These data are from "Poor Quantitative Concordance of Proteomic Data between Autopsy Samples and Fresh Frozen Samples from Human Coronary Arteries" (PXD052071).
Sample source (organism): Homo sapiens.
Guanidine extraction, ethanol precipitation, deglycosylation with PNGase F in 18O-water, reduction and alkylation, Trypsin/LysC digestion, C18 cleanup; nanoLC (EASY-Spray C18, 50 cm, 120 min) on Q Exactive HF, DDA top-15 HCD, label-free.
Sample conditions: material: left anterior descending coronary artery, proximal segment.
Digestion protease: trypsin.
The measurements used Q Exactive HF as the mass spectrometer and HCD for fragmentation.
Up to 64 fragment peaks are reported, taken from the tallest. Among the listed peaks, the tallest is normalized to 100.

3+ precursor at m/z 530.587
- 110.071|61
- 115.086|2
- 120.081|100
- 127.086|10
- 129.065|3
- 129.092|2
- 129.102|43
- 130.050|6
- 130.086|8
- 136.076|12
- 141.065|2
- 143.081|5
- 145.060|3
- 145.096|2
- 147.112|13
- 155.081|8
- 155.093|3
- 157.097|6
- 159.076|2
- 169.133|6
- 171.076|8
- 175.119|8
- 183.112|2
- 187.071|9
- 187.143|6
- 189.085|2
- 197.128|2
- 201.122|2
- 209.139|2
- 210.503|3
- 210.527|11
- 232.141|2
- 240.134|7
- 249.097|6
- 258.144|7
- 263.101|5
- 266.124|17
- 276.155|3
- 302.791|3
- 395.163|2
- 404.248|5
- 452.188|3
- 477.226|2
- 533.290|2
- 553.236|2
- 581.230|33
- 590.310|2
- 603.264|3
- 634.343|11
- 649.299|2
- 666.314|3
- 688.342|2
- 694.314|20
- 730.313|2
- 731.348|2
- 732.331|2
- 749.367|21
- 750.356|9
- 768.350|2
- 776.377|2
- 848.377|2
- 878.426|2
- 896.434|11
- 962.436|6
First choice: HQEGEIFDTEKEK - 99%
Theoretical neutral mass: 1588.7369 Da
Matched intensity: 70%
Bonds covered: 11 of 12
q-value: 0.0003
From protein: Large ribosomal subunit protein eL6 (RPL6, Q02878)
Location: 227-239
Precursor neutral mass: 1588.739 Da
Explained peaks:
110.071 → imm H
120.081 → imm F
129.102 → y1-18
130.086 → y1-17
147.112 → y1
159.076 → int EG-28
187.071 → int EG
249.097 → b2-17
258.144 → y2-18
263.101 → int FD
266.124 → b2
276.155 → y2
395.163 → b3
404.248 → y3
452.188 → b4
533.290 → y4
553.236 → a5
581.230 → b5
634.343 → y5
694.314 → b6
731.348 → y6-18
749.367 → y6
878.426 → y7-18
896.434 → y7